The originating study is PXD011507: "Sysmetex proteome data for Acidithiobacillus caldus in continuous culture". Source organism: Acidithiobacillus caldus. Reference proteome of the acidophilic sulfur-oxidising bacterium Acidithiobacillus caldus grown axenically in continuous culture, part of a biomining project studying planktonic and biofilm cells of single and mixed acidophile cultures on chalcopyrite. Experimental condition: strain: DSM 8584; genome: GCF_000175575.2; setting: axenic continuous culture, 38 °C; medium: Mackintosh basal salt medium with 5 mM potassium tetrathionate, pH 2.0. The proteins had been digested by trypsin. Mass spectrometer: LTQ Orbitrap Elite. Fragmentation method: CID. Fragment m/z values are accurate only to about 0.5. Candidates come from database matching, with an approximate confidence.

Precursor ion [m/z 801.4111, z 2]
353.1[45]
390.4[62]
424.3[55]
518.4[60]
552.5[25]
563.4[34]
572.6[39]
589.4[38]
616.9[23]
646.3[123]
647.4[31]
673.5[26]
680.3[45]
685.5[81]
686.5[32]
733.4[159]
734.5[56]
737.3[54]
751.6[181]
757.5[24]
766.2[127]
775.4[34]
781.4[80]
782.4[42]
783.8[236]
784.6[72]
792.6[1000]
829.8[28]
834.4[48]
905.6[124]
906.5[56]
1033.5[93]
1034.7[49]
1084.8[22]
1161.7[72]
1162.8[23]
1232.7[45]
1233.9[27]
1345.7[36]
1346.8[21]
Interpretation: QQLAQQTASGAQSQR - highly likely
Formula: C63H108N24O25; Theoretical neutral mass: 1600.7917 Da; Precursor mass error: +9.9 ppm; Intensity explained: 71%; Backbone bonds with an ion: 10 of 14; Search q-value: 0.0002; Protein's organism: Acidithiobacillus caldus
Matched peaks:
390.4	y3
518.4	y4
589.4	y5
646.3	y6
733.4	y7
905.6	y9
1033.5	y10
1161.7	y11
1232.7	y12
616.9	y12 2+
1345.7	y13
673.5	y13 2+
1084.8	b11
353.1	b3-NH3
424.3	b4-NH3
552.5	b5-NH3
680.3	b6-NH3
781.4	b7-NH3
792.6	prec-H2O 2+
647.4	y6 M+1
734.5	y7 M+1
782.4	b7-NH3 M+1
906.5	y9 M+1
1034.7	y10 M+1
1162.8	y11 M+1
1233.9	y12 M+1
1346.8	y13 M+1